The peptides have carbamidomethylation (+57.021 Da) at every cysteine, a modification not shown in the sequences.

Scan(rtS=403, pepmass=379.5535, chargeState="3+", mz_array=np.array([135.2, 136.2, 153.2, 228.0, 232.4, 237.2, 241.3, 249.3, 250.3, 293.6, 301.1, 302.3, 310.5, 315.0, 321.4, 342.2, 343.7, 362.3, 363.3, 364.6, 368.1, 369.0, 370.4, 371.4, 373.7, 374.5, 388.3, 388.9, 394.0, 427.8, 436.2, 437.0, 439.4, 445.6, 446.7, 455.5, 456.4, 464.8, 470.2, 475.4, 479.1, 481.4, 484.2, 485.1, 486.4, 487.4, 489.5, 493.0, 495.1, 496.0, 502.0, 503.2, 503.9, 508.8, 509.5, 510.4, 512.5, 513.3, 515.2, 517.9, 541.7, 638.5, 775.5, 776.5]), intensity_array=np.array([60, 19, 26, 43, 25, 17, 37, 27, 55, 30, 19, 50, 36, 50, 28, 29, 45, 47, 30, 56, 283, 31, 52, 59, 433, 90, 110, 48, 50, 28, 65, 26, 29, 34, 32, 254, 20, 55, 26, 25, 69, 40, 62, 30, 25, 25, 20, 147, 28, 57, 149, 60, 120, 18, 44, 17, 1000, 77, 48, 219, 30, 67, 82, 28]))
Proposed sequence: LNK[+6.0201]HEENLK[+6.0201], probability 0.99
PTMs: a heavy SILAC label on K3 and a heavy SILAC label on K9; Error: -0.1 ppm; Matched intensity: 43%; Backbone bonds with an ion: 4 of 8; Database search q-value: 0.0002; Source protein: Large ribosomal subunit protein uL29 (RPL35, P42766); Location: 95-103; Species: Homo sapiens; Order not shown by the fragments: H4-L8
Peak labels:
  153.2 y1+
  228.0 b2+
  373.7 parent-H2O+++
  388.3 y6++
  455.5 y7++
  493.0 b8++
  512.5 y8++
  775.5 y6+
  776.5 y6+ isotope

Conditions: This one is from Homo sapiens. The sample was digested using trypsin. Note that the data were acquired on LTQ Orbitrap Velos with CID fragmentation. Fragment masses are of low resolution, good to about 0.5 m/z.